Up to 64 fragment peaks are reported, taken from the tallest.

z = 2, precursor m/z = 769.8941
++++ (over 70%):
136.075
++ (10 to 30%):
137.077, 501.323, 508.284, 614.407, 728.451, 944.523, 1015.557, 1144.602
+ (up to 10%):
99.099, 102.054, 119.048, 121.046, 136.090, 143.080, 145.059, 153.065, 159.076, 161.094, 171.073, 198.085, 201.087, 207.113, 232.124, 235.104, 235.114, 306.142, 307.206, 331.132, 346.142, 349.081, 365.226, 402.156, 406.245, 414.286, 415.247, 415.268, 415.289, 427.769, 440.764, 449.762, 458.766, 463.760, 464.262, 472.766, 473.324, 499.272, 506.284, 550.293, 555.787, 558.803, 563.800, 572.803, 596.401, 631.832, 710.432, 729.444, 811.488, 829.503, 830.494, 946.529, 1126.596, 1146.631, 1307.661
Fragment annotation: y2 161.094; b2 414.286; b3 501.323; b4 614.407; b5 728.451; b6 829.503; b7 944.523; b8 1015.557; b9 1144.602; b10 1307.661; y2-H2O 143.080; b4-H2O 596.401; b5-H2O 710.432; b6-H2O 811.488; b9-H2O 1126.596; a3 473.324; int(AS) 159.076; int(AE) 201.087; int(YAA) 306.142; imm(E) 102.054; imm(Y) 136.075; imm(Y) iso1 137.077
Shortlist: {"(+229.16)-LASINTDAEYAAA": "99%"}
Modified residues: a TMT 6/10/11-plex tag on the N-terminus
Chemical formula: C64[13C]4H108N15[15N]O24
Explained intensity: 67%
Precursor neutral mass: 1537.774 Da

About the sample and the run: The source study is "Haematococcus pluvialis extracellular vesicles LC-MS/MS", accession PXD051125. The study profiles the proteins of extracellular vesicles isolated from the culture medium of the microalga Haematococcus pluvialis at three growth stages (green vegetative motile, green nonmotile, red nonmotile cyst), grown under high light and sodium acetate stress. Two biological replicates per stage were TMT-labelled, pooled, and fractionated by HPLC before LC-MS/MS. Recorded for this sample: organism: Haematococcus pluvialis; material: extracellular vesicles from culture medium; treatment: high light (350 µmol/m2/s) and sodium acetate (45 mM) stress; extract: exosome protein extraction kit, tryptic peptides; method: TMT labelling, HPLC fractionation, LC-MS/MS. Digestion of the proteins employed trypsin.